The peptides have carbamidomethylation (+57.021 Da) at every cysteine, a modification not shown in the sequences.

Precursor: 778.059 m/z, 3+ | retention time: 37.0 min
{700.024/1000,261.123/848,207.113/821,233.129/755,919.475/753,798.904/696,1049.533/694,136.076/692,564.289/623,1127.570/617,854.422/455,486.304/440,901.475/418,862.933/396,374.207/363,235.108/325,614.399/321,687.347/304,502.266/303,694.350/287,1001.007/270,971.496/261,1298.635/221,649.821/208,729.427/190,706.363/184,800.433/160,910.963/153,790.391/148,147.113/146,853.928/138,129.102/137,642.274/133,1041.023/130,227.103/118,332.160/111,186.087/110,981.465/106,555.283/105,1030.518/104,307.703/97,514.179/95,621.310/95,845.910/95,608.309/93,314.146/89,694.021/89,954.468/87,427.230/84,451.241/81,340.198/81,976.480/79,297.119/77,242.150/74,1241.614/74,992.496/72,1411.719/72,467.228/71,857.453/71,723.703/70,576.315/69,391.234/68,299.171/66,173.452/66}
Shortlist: {"YAPYLQGQIGNPEGDDKPNKK": "high"}
PTMs: none; Elemental formula: C103H158N28O34; Calculated monoisotopic mass: 2331.1495 Da; Share of listed intensity explained: 90%; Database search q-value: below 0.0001
Assignments: y1-H2O+ at 129.102, immonium Y at 136.076, y1+ at 147.113, QG internal at 186.087, a2+ at 207.113, PE internal at 227.103, PY-CO internal at 233.129, b2+ at 235.108, LQ internal at 242.150, PY internal at 261.123, LQG internal at 299.171, y5++ at 307.703, QGQ internal at 314.146, b3+ at 332.160, KPN internal at 340.198, PYL internal at 374.207, LQGQ internal at 427.230, y8++ at 451.241, y4+ at 486.304, PYLQ internal at 502.266, PEGDD internal at 514.179, y10-H2O++ at 555.283, y10++ at 564.289, b5+ at 608.309, y5+ at 614.399, y11++ at 621.310, PEGDDK internal at 642.274, y12++ at 649.821, PYLQGQ internal at 687.347, y19+++ at 700.024, y13++ at 706.363, y20+++ at 723.703, y6+ at 729.427, y15-NH3++ at 790.391, y15++ at 798.904, y16-H2O++ at 853.928, y16-NH3++ at 854.422, y16++ at 862.933, y8+ at 901.475, y17-NH3++ at 910.963, y17++ at 919.475, y18-NH3++ at 992.496, y18++ at 1001.007, y9+ at 1030.518, y19-NH3++ at 1041.023, y19++ at 1049.533, y10+ at 1127.570, y11+ at 1241.614, y12+ at 1298.635, y13+ at 1411.719

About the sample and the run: Species listed for the study: Sulfurospirillum multivorans and Sulfurospirillum cavolei NBRC 109482. Sample conditions: material: cells; extract: crude extract, short SDS gel cleanup. Proteolytic enzyme: trypsin. Measured on Orbitrap Fusion (HCD).